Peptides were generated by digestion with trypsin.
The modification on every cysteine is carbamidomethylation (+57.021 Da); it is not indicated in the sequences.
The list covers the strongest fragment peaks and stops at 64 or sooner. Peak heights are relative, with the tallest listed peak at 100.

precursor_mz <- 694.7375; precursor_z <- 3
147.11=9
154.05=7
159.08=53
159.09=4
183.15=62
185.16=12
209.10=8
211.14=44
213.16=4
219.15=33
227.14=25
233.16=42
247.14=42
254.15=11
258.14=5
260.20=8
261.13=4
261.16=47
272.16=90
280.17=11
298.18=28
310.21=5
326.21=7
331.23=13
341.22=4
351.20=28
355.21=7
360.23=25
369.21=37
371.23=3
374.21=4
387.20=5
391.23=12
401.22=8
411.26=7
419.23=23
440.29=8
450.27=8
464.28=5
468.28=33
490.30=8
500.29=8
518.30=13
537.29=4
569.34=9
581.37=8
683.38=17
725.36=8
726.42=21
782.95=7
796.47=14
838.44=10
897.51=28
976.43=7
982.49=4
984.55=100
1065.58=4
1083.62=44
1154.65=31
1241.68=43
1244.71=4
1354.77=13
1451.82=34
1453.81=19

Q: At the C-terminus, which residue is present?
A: K (lysine).

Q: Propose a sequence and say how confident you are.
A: SALFVLPLSAVSTLNTHALK
Estimated confidence: 99%
Competing matches: none in contention

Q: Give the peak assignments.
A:
147.11,y(1)+
260.20,y(2)+
331.23,y(3)+
569.34,y(5)+
683.38,y(6)+
796.47,y(7)+
897.51,y(8)+
984.55,y(9)+
1083.62,y(10)+
1154.65,y(11)+
1241.68,y(12)+
1354.77,y(13)+
1451.82,y(14)+
726.42,y(14)++
782.95,y(15)++
159.08,b(2)+
272.16,b(3)+
419.23,b(4)+
518.30,b(5)+
254.15,b(3)-H2O+
401.22,b(4)-H2O+
500.29,b(5)-H2O+
391.23,a(4)+
490.30,a(5)+
183.15,int LP-CO
185.16,int VL-CO
209.10,int HA
211.14,int LP
213.16,int VL
219.15,int FV-CO
233.16,int LF-CO
247.14,int FV
258.14,int SAV
261.16,int LF
280.17,int PLS-H2O
298.18,int PLS
310.21,int VLP
360.23,int LFV
369.21,int PLSA
371.23,int LSAV
411.26,int LPLS

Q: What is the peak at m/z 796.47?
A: You are looking at y(7)+ at m/z 796.47, which corresponds to the last 7 residues (LNTHALK), charge 1+.